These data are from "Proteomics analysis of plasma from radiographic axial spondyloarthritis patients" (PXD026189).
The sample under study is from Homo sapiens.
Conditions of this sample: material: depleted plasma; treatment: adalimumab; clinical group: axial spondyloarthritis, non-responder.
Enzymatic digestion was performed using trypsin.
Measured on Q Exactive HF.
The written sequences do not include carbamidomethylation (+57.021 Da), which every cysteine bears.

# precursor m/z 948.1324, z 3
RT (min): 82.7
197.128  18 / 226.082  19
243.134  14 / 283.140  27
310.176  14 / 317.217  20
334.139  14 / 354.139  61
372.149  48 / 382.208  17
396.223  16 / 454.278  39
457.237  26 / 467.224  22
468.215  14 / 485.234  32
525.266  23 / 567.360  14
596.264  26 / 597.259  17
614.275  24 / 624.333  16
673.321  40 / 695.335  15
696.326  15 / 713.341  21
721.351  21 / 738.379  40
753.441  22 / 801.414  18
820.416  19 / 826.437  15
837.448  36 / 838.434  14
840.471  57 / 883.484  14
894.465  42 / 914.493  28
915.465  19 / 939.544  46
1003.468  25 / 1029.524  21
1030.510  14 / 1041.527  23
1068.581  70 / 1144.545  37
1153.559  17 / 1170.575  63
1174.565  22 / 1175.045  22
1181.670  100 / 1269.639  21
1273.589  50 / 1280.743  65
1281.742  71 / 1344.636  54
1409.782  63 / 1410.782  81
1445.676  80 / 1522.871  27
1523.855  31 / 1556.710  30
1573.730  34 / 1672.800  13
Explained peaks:
ion	m/z
y2	310.176
y3	457.237
y5	673.321
y6	801.414
y7	914.493
y8	1029.524
y9	1144.545
y10	1273.589
y11	1344.636
y12	1445.676
y13	1573.730
y14	1672.800
y17++	1003.468
b2	197.128
b4	382.208
b6	624.333
b7	738.379
b8	837.448
b9	894.465
b10	1041.527
b11	1170.575
b12	1269.639
y13-NH3	1556.710
b7-NH3	721.351
b8-NH3	820.416
b11-NH3	1153.559
LE internal	243.134
PAN internal	283.140
GFE internal	334.139
PANL internal	396.223
PANLE internal	525.266
Suggested sequence: VPANLENVGFEVQTAEDDLKTDFYK (confidence 80%); else PVANLENVGFEVQTAEDDLKTDFYK (confidence 20%)
Neutral mass: 2841.375 Da